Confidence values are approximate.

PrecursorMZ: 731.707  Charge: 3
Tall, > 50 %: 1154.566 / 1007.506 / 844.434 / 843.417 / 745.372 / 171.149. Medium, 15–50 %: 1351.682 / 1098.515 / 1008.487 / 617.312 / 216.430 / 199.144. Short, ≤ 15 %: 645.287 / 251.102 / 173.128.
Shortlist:
#1 VVEASKDNPVFYVQYAHAR: 90%
Modified residues: none
Formula: C100H149N27O29
Backbone bonds with an ion: 7 of 18
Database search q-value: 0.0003
Observed mass: 2192.099 Da
Order taken from the database: E3-N8, P9-V10, Y15-R19
Labelled peaks: 171.149 a2, 199.144 b2, 617.312 y5, 745.372 y6, 843.417 b8, 844.434 y7, 1007.506 y8, 1154.566 y9

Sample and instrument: Bead-beating extraction, short SDS-PAGE band, reduction and alkylation, trypsin digestion; nanoLC on C18, 60 min gradient, Q Exactive HF data-dependent top20. Recorded for this sample: organism: biofilm bacterial community (Sphingomonas, Caulobacter, Acidovorax); material: biofilm scraped from pool wall; setting: storage pool for radioactive materials in a nuclear facility. Proteins were subjected to digestion with trypsin. Recorded on Q Exactive HF.